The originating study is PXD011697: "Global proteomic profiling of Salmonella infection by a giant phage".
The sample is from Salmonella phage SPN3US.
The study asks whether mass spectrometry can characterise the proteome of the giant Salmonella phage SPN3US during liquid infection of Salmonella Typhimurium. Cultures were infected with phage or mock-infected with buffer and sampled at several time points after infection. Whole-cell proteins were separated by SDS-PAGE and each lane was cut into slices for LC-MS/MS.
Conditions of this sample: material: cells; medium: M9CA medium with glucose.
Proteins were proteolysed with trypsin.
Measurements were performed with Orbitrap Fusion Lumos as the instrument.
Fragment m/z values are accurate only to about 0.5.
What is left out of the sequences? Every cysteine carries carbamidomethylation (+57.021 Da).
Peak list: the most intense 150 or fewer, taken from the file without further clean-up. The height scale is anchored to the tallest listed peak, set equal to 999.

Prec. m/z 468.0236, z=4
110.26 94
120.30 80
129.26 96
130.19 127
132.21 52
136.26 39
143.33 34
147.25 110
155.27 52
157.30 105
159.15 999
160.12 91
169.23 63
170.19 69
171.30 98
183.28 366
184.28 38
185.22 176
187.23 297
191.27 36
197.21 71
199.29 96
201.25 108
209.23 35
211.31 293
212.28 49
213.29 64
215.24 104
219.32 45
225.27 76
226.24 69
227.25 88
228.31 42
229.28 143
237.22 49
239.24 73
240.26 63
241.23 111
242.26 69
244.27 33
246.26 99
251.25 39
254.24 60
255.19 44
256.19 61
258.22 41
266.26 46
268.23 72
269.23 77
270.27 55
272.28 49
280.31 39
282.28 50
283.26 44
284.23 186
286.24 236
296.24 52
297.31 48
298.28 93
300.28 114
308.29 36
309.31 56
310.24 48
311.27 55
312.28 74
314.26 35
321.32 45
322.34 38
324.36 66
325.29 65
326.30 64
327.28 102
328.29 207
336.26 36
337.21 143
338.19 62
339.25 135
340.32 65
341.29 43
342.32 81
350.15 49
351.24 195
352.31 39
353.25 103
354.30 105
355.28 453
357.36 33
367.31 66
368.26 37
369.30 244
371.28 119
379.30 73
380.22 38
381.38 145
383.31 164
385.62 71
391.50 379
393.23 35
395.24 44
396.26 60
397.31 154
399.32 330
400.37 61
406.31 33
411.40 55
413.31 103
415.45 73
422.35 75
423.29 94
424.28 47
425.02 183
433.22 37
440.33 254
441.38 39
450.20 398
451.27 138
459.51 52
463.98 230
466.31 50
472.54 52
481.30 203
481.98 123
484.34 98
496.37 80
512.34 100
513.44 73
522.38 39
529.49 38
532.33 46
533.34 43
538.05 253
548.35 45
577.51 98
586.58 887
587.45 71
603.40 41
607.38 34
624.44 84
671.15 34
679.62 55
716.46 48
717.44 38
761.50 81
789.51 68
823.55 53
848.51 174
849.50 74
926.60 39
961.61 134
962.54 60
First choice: LDVALWPLLSHQLHVK, very high, 99%
Chemical formula: C89H141N23O21
Theoretical neutral mass: 1868.0672 Da
Explained intensity: 35%
Bond coverage: 14 of 15
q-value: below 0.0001
Residues the ladder does not order: L1-D2
Marked peaks:
159.15	Imm-W
586.58	y10 2+
391.50	y10 3+
399.32	b4
538.05	y9 2+
328.29	b3
481.30	y8 2+
425.02	y7 2+
848.51	y7
383.31	y3
381.38	b4-H2O or y6 2+
229.28	b2
961.61	y8
130.19	y1-NH3
300.28	a3
147.25	y1
201.25	a2
512.34	b5
246.26	y2
129.26	y1-H2O
110.26	Imm-H
624.44	y5
761.50	y6
496.37	y4
849.50	y7 13C
400.37	b4 13C
962.54	y8 13C